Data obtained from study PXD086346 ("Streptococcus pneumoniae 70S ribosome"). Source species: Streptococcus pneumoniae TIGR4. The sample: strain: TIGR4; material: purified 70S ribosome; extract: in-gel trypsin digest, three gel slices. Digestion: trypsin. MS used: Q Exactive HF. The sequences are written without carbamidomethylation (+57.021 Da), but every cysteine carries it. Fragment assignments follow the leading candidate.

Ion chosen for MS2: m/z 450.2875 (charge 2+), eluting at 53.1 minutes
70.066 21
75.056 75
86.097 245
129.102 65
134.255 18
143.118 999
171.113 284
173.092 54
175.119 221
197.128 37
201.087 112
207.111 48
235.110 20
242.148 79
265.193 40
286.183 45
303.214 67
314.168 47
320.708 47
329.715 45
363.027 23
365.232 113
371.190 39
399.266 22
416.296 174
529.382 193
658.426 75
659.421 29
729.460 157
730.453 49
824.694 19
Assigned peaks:
175.119 y1 +R
303.214 y2 +K
416.296 y3 +L
529.382 y4 +I
265.193 y4++
658.426 y5 +E
329.715 y5++
729.460 y6 +A
365.232 y6++
171.113 b2 +GI
242.148 b3 +A
371.190 b4 +E
286.183 y2-NH3
399.266 y3-NH3
320.708 y5-H2O++
143.118 a2
173.092 internal-AE-CO
201.087 internal-AE
314.168 internal-IAE
86.097 immonium L/I
Proposed peptides:
* GIAEILKR (near certain)
Modifications: none
Bond coverage: 6 of 7
Source protein: Small ribosomal subunit protein uS8 (rpsH, P66632)
Protein's organism: Streptococcus pneumoniae
Neutral mass: 898.560 Da